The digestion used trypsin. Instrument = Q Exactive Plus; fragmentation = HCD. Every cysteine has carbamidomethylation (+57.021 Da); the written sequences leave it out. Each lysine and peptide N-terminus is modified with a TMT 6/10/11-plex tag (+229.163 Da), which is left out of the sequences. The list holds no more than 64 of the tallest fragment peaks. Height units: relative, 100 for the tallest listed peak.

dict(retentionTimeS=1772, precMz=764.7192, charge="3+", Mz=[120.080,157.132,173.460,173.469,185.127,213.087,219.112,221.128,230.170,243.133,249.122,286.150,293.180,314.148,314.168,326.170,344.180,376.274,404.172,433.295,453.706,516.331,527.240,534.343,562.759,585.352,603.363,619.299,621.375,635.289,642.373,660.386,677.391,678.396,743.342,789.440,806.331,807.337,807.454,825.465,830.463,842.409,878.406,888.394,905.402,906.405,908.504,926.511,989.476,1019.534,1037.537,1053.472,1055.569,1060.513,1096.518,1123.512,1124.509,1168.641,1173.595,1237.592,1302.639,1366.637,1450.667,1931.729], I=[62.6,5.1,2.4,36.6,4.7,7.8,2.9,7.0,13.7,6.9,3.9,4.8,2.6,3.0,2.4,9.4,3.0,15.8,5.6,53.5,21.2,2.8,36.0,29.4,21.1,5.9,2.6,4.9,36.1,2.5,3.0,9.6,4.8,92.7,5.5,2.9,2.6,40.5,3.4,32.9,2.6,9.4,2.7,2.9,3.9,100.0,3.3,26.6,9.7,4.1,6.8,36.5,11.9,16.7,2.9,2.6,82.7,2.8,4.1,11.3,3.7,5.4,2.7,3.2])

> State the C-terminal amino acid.
K (lysine).

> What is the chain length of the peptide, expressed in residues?
17 residues.

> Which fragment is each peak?
immonium F = 120.080 | int AI-CO = 157.132 | int AI = 185.127 | int FA = 219.112 | int TF-CO = 221.128 | whole tag = 230.170 | int IE = 243.133 | int TF = 249.122 | int AIE = 314.168 | int IET-H2O = 326.170 | int IET = 344.180 | y1 = 376.274 | y2 = 433.295 | y3-H2O = 516.331 | y3 = 534.343 | y4-H2O = 603.363 | y4 = 621.375 | b3 = 635.289 | y5-H2O = 660.386 | y5 = 678.396 | b5-CH4SO = 743.342 | b5 = 807.337 | y6-H2O = 807.454 | y6 = 825.465 | b6-CH4SO = 842.409 | a6 = 878.406 | b6-H2O = 888.394 | b6 = 906.405 | y7-H2O = 908.504 | y7 = 926.511 | b7-CH4SO = 989.476 | y8-H2O = 1037.537 | b7 = 1053.472 | b8-CH4SO = 1060.513 | a8 = 1096.518 | b8 = 1124.509 | y9 = 1168.641 | b9-CH4SO = 1173.595 | b9 = 1237.592 | b10-CH4SO = 1302.639 | b10 = 1366.637

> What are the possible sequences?
M(ox)EEGDVFAIETFGSTGK (99%)

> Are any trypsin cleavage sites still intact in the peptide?
Count: 0.